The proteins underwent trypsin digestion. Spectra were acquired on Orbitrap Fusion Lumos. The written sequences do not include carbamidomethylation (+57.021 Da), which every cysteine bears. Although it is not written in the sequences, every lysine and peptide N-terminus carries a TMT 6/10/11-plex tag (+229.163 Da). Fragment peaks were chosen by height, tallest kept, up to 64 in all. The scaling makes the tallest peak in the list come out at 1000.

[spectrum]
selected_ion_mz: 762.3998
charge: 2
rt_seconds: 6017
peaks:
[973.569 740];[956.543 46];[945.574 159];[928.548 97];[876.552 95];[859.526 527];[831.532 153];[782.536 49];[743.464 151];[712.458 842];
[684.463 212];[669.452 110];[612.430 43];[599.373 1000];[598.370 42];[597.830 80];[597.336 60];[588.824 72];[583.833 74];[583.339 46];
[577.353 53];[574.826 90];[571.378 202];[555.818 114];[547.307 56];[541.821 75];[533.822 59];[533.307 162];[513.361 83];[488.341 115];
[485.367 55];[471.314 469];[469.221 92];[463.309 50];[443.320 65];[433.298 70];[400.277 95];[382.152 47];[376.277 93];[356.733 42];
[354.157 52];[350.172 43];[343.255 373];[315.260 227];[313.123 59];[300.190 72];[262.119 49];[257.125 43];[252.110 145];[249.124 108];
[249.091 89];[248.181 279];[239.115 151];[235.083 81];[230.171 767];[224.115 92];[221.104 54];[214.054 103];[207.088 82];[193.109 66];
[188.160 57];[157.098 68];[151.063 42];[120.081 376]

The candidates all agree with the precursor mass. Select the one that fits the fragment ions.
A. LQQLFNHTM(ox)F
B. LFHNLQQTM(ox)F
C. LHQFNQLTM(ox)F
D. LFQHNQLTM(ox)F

Option A: LQQLFNHTM(ox)F.

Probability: 99%
Annotated peaks:
mz,ion
599.373,b(3)
712.458,b(4)
230.171,tag ion
973.569,b(6)
859.526,b(5)
471.314,b(2)
120.081,immonium F
343.255,b(1)
315.260,a(1)
684.463,a(4)
571.378,a(3)
945.574,a(6)
831.532,a(5)
239.115,int(HT)
252.110,int(NH)
555.818,b(7)++
249.124,y(2)-CH4SO
224.115,int(NH-CO)
249.091,int(TM(ox))
597.830,b(8)-NH3++
443.320,a(2)
597.336,b(8)-H2O++
313.123,y(2)
547.307,b(7)-NH3++
221.104,int(HT-H2O)
262.119,int(FN)
956.543,b(6)-NH3
257.125,int(QQ)
350.172,y(3)-CH4SO